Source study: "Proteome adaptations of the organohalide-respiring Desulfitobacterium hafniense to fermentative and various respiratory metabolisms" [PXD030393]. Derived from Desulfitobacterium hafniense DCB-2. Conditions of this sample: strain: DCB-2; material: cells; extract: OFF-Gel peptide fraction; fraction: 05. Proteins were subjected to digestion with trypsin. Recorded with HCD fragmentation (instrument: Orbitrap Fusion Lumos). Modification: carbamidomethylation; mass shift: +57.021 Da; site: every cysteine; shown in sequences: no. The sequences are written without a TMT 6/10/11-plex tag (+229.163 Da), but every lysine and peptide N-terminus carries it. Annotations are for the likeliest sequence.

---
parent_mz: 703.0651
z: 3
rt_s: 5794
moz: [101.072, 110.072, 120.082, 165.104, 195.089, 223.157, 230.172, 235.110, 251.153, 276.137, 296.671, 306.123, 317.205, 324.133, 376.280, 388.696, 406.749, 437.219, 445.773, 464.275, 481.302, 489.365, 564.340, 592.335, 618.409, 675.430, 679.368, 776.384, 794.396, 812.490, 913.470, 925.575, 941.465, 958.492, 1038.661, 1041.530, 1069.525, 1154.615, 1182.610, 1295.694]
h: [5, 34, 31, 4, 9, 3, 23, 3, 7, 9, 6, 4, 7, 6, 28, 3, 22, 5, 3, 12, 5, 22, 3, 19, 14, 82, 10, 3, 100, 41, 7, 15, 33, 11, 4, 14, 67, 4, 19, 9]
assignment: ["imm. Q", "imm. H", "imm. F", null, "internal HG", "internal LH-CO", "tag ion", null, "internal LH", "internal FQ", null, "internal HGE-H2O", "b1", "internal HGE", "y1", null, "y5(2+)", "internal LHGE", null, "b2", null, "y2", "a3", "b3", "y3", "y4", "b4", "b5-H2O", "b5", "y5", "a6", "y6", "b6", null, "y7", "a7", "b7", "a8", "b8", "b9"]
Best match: SFQSDFQILHGEIK - very strong, 99%
Molecular formula: C91[13C]8H153N21[15N]2O27
Precursor error: +10.4 ppm
Matched intensity: 95%
Cleavages seen: 13 of 13
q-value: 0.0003
Protein: Uncharacterized protein (Dhaf_0862, B8FX39)
Position in protein: 2-15
Taxon: Desulfitobacterium hafniense
Observed mass: 2106.173 Da